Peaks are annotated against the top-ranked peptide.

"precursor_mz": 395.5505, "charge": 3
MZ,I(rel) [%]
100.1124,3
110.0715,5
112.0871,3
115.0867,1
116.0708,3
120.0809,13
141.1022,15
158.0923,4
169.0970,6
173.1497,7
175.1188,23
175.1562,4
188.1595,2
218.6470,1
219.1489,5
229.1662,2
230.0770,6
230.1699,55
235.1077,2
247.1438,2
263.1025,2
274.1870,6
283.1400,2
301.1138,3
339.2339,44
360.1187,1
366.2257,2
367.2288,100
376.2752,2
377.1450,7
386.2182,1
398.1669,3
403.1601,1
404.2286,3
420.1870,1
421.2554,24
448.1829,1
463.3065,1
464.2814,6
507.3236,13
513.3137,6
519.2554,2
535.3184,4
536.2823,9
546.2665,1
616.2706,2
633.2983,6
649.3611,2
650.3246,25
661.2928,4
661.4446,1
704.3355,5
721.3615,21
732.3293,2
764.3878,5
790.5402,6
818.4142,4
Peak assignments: 175.1188 (y1+); 274.1870 (y2+); 421.2554 (y3+); 536.2823 (y4+); 650.3246 (y5+); 721.3615 (y6+); 818.4142 (y7+); 367.2288 (b1+); 464.2814 (b2+); 535.3184 (b3+); 649.3611 (b4+); 764.3878 (b5+); 158.0923 (y1-NH3+); 404.2286 (y3-NH3+); 519.2554 (y4-NH3+); 633.2983 (y5-NH3+); 704.3355 (y6-NH3+); 339.2339 (a1+); 507.3236 (a3+); 141.1022 (int. PA-CO); 169.0970 (int. PA); 219.1489 (int. FV-CO); 230.0770 (int. ND); 235.1077 (int. DF-CO); 247.1438 (int. FV); 263.1025 (int. DF); 283.1400 (int. PAN); 301.1138 (int. AND); 377.1450 (int. NDF); 398.1669 (int. PAND); 448.1829 (int. ANDF); 110.0715 (imm(H)); 112.0871 (imm(R-NH3)); 120.0809 (imm(F)); 230.1699 (cleaved tag)
Peptide: [TMT6plex]-HPANDFVR (confident)
Modified residues: a TMT 6/10/11-plex tag on the N-terminus | Precursor mass error: -0.4 ppm | Share of listed intensity explained: 89% | Cleavages seen: 7 of 7 | Neutral mass: 1183.630 Da | Residues whose order the peaks leave open: none

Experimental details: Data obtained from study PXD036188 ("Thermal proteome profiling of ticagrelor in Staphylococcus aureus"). Sample origin: Staphylococcus aureus. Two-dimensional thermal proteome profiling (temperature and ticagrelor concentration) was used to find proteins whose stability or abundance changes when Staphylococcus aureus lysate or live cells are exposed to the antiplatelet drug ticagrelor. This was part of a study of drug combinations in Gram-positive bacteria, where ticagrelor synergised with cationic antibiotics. Conditions of this sample: tmt mix: ticagrelor doses and temperatures (2D thermal proteome profiling). Protease: trypsin. Data were collected on Q Exactive.